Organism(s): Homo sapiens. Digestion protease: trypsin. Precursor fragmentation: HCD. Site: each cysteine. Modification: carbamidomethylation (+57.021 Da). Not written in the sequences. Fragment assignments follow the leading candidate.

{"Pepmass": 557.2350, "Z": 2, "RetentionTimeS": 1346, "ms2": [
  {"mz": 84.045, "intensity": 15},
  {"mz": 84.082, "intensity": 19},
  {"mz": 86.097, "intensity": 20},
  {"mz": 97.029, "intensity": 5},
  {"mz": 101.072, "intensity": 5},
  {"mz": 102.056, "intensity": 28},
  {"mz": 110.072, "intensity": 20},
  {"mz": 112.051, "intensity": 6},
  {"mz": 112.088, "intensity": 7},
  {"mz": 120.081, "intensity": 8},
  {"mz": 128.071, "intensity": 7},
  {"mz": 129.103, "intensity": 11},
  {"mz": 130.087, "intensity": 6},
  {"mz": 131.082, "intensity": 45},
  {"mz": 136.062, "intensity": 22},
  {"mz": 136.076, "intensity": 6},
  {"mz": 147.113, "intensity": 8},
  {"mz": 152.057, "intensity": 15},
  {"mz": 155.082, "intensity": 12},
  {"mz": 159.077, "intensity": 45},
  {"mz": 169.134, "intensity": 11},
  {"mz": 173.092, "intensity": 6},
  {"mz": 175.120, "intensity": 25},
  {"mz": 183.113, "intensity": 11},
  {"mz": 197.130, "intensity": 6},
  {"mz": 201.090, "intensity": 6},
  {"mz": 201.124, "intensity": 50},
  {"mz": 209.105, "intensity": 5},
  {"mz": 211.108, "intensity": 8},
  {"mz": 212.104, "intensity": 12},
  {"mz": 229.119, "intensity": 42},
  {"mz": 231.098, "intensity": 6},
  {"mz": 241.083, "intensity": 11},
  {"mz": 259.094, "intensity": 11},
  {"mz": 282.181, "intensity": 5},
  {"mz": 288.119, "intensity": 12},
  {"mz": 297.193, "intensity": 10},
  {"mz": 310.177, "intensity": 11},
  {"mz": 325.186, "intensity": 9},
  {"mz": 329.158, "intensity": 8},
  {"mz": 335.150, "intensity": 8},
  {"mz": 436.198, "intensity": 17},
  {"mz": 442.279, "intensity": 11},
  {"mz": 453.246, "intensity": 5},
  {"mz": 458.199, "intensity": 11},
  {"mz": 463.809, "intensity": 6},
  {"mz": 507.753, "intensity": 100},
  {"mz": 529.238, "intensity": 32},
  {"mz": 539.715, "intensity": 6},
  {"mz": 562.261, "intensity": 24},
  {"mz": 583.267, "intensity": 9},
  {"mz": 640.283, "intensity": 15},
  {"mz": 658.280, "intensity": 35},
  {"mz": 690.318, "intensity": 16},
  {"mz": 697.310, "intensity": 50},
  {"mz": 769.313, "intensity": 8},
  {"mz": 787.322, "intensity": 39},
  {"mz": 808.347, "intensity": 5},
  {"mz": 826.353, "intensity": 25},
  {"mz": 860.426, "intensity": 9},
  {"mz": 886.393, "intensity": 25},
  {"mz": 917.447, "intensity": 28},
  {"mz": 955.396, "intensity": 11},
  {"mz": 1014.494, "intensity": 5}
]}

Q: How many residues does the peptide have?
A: The peptide is 10 residues long.

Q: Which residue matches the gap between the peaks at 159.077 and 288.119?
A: The difference is 129.042, which corresponds to glutamate (E), residue mass 129.043.

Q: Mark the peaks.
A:
175.12  y1
335.15  y2
436.20  y3
583.27  y4
640.28  y5
697.31  y6
826.35  y7
955.40  y8
159.08  b2
288.12  b3
808.35  y7-H2O
131.08  a2
84.05  imm E-H2O
102.06  imm E
112.09  imm R-NH3
120.08  imm F

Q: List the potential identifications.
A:
  SAEEGGFTCR (99%)
Probable second peptide in the scan: VPGGLQGSQDR, charge 2, m/z 557.29; its peaks: b2 197.13, y5 562.26, y6 690.32, y8 860.43, y9 917.45, y10 1014.49